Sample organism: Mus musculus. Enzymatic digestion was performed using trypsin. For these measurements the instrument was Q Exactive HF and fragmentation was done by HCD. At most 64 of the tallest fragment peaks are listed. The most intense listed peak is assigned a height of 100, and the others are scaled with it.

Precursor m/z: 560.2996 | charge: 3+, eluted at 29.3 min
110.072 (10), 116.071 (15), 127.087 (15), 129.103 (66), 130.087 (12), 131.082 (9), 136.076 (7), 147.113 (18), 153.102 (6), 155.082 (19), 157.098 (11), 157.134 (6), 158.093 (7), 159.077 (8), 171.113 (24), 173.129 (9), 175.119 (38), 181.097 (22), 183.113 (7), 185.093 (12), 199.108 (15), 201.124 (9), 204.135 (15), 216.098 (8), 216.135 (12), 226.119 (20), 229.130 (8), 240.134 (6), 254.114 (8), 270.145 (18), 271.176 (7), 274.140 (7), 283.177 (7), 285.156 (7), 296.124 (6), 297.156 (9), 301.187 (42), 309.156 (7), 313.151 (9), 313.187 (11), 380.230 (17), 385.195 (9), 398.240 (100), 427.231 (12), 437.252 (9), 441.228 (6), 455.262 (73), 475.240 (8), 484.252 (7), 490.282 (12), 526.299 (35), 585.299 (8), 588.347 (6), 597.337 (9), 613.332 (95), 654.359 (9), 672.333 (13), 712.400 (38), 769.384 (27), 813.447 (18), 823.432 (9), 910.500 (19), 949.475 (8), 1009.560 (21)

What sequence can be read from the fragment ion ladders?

The precursor, m/z 560.2996 with charge state 3+, has neutral mass 1677.877 Da.

Take water plus a proton (19.018) as the start and read the y series from the C-terminus:
y1 147.113: +128.095 = K
y2 204.135: +57.022 = G
y3 301.187: +97.052 = P
y4 398.240: +97.053 = P
y5 455.262: +57.022 = G
y6 526.299: +71.037 = A
y7 613.332: +87.033 = S
y8 712.400: +99.068 = V
y9 813.447: +101.047 = T
y10 910.500: +97.053 = P
Taking the last y ion from MH+ leaves 768.38 = a stretch that the mass alone does not identify

Starting from a proton (1.007), the b series reads from the N-terminus:
b2 185.093: +184.086 = a gap consistent with P + S
b3 313.187: +128.094 = K
b4 427.231: +114.044 = N
b5 484.252: +57.021 = G
b6 597.337: +113.085 = L/I
b7 654.359: +57.022 = G
b8 769.384: +115.025 = D

Partial sequence: [184.086]KNGLGDPTVSAGPPGK. L is written for L/I.

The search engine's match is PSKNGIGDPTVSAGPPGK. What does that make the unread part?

PS weighs 184.085, for the gap of 184.086.
Whole peptide: calculated 1677.869 Da, measured 1677.877.

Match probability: 0.99
Interpreted peaks:
y4: 398.240
y7: 613.332
y5: 455.262
y1-H2O: 129.103
y3: 301.187
y8: 712.400
y6: 526.299
b8: 769.384
int GI: 171.113
int PT-H2O: 181.097
int AGP: 226.119
y10: 910.500
int GP: 155.082
y1: 147.113
y9: 813.447
y4-H2O: 380.230
int PT: 199.108
y2: 204.135
int GP-CO: 127.087
y1-NH3: 130.087
b4: 427.231
int SK: 216.135
b2: 185.093
b3: 313.187
b3²⁺: 157.098
int TV: 201.124
b6: 597.337
int TV-CO: 173.129
b8²⁺: 385.195
int SAGP: 313.151
b7: 654.359
int SA-CO: 131.082
int SA: 159.077
b10-H2O: 949.475
b10-H2O²⁺: 475.240
int SAG: 216.098
int TV-H2O: 183.113
int NGI: 285.156
y3-H2O: 283.177
int GPPG: 309.156
b5: 484.252